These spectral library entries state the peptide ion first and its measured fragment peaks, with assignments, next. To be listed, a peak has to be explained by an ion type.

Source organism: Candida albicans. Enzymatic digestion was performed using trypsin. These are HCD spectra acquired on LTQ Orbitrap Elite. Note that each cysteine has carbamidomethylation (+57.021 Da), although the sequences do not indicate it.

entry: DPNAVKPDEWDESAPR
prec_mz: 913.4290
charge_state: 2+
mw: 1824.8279
productMz: [1201.518, 398.169, 855.912, 1329.618, 497.239, 175.120, 283.142, 327.133, 559.286, 382.211, 470.230, 989.439, 860.394, 185.093, 469.243, 430.246, 1428.677, 480.217]
h: [100, 64, 56, 36, 31, 30, 24, 21, 17, 15, 13, 11, 10, 10, 9, 8, 8, 8]
label: ["y10", "b4", "y15++", "y11", "b5", "y1", "int. PNA", "b3", "y5", "int. PNAV", "int. KPDE", "y8", "y7", "a2", "a5", "y4", "y12", "b5-NH3"]
Probability: 0.99